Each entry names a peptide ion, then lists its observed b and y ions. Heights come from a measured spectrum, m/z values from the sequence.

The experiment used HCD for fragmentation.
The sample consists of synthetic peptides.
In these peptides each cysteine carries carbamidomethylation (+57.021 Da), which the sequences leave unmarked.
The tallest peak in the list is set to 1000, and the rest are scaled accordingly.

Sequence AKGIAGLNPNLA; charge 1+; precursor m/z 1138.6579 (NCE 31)
(370.245, 130) <b4>
(414.235, 460) <y4>
(441.282, 150) <b5>
(498.303, 220) <b6>
(528.278, 190) <y5>
(611.388, 490) <b7>
(725.430, 1000) <b8>
(936.526, 110) <b10>
(939.526, 80) <y10>
(1049.610, 170) <b11>

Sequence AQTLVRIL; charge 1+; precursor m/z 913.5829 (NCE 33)
(200.103, 259) <b2>
(245.186, 45) <y2>
(301.151, 584) <b3>
(401.287, 157) <y3>
(414.235, 506) <b4>
(500.355, 101) <y4>
(513.303, 247) <b5>
(613.440, 90) <y5>
(669.404, 1000) <b6>
(714.487, 79) <y6>
(782.488, 382) <b7>

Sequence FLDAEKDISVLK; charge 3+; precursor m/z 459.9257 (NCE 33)
(147.113, 740) <y1>
(260.197, 570) <y2>
(261.160, 210) <b2>
(359.265, 90) <y3>
(376.187, 90) <b3>
(401.755, 150) <y7^2>
(446.297, 330) <y4>
(447.224, 20) <b4>
(466.277, 80) <y8^2>
(501.795, 460) <y9^2>
(559.309, 1000) <y10^2>
(559.381, 130) <y5>
(576.266, 20) <b5>
(615.851, 560) <y11^2>
(674.408, 460) <y6>
(802.503, 310) <y7>
(819.388, 40) <b7>
(931.546, 140) <y8>
(1002.583, 70) <y9>
(1019.504, 10) <b9>
(1117.610, 40) <y10>

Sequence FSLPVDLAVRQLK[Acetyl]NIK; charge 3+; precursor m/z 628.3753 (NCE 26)
(235.108, 70) <b2>
(612.893, 40) <y10^2>
(670.406, 50) <y11^2>
(719.941, 60) <y12^2>
(768.467, 1000) <y13^2>
(825.009, 160) <y14^2>
(868.525, 140) <y15^2>

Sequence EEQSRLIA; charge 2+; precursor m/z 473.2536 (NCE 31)
(203.139, 139) <y2>
(259.092, 89) <b2>
(315.646, 63) <b5^2>
(372.188, 127) <b6^2>
(559.356, 722) <y5>
(630.284, 240) <b5>
(687.415, 1000) <y6>
(743.368, 367) <b6>
(816.457, 76) <y7>

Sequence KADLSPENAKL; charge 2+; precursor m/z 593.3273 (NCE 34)
(132.102, 643) <y1>
(200.139, 786) <b2>
(260.197, 1000) <y2>
(315.166, 500) <b3>
(331.234, 286) <y3>
(428.250, 286) <b4>
(445.277, 214) <y4>
(515.282, 643) <b5>
(671.372, 714) <y6>
(741.378, 357) <b7>
(758.404, 500) <y7>
(855.421, 357) <b8>
(871.488, 214) <y8>
(926.458, 571) <b9>
(986.515, 286) <y9>
(1057.552, 214) <y10>

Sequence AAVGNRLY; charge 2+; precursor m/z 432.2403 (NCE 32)
(143.081, 170) <b2>
(182.081, 120) <y1>
(242.150, 10) <b3>
(361.203, 20) <y6^2>
(451.266, 30) <y3>
(565.309, 110) <y4>
(569.315, 30) <b6>
(622.331, 1000) <y5>
(721.399, 510) <y6>
(792.436, 90) <y7>

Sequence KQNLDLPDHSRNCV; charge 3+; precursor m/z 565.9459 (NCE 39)
(118.086, 250) <y1>
(257.161, 153) <b2>
(278.117, 83) <y2>
(300.161, 42) <b5^2>
(371.204, 83) <b3>
(386.680, 458) <y6^2>
(392.160, 42) <y3>
(444.193, 125) <y7^2>
(484.288, 111) <b4>
(492.719, 597) <y8^2>
(548.261, 194) <y4>
(549.261, 250) <y9^2>
(599.315, 389) <b5>
(606.775, 42) <y10^2>
(635.293, 819) <y5>
(663.317, 69) <y11^2>
(712.399, 153) <b6>
(720.338, 42) <y12^2>
(772.352, 1000) <y6>
(784.368, 97) <y13^2>
(887.379, 403) <y7>
(924.479, 69) <b8>
(984.432, 986) <y8>
(1097.516, 167) <y9>
(1212.543, 111) <y10>

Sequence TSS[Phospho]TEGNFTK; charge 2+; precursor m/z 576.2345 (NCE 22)
(147.113, 250) <y1>
(189.087, 780) <b2>
(248.160, 210) <y2>
(356.085, 100) <b3>
(395.229, 150) <y3>
(525.711, 280) <y9^2>
(566.293, 540) <y5>
(586.176, 90) <b5>
(695.336, 410) <y6>
(796.384, 350) <y7>
(963.382, 1000) <y8>
(1050.414, 100) <y9>

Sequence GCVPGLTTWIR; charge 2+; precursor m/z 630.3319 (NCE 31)
(175.119, 30) <y1>
(218.059, 470) <b2>
(288.203, 10) <y2>
(317.128, 70) <b3>
(472.272, 420) <y8^2>
(474.282, 20) <y3>
(521.806, 40) <y9^2>
(575.330, 50) <y4>
(676.378, 100) <y5>
(789.462, 40) <y6>
(846.483, 130) <y7>
(943.536, 1000) <y8>
(1042.604, 50) <y9>

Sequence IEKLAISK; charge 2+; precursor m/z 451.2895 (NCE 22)
(147.113, 150) <y1>
(234.145, 260) <y2>
(243.134, 920) <b2>
(330.226, 340) <y6^2>
(347.229, 70) <y3>
(371.229, 60) <b3>
(394.747, 360) <y7^2>
(418.266, 170) <y4>
(484.313, 90) <b4>
(531.350, 380) <y5>
(555.350, 70) <b5>
(659.445, 1000) <y6>
(668.434, 100) <b6>
(755.466, 60) <b7>
(788.488, 390) <y7>

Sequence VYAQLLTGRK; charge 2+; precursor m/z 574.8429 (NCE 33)
(147.113, 140) <y1>
(263.139, 560) <b2>
(303.214, 10) <y2>
(334.176, 160) <b3>
(344.229, 30) <y6^2>
(360.235, 130) <y3>
(408.259, 60) <y7^2>
(443.777, 190) <y8^2>
(461.283, 400) <y4>
(525.309, 230) <y9^2>
(574.367, 890) <y5>
(687.451, 720) <y6>
(815.510, 450) <y7>
(886.547, 1000) <y8>
(1049.610, 140) <y9>